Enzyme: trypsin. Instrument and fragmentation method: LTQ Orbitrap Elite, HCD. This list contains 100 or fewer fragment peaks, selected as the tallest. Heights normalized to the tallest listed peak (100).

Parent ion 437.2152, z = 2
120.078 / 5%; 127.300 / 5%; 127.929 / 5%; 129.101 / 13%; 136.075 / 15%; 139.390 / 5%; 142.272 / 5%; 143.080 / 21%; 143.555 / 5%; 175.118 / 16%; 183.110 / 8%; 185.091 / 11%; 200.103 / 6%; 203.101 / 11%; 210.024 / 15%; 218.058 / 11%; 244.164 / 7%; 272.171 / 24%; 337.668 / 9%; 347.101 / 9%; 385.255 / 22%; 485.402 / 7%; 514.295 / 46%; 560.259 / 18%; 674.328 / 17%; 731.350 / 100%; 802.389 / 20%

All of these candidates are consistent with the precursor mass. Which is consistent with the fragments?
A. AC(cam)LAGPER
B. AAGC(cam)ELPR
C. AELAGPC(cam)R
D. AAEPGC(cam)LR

B. The matched b and y ions number 2 for A, 10 for B, 3 for C and 4 for D.

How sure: secure
Peak assignments: 731.350 y6+; 514.295 y4+; 272.171 y2+; 385.255 y3+; 143.080 b2+; 802.389 y7+; 674.328 y5+; 175.118 y1+; 218.058 internal GC(cam); 337.668 y5++; 347.101 internal GC(cam)E; 200.103 b3+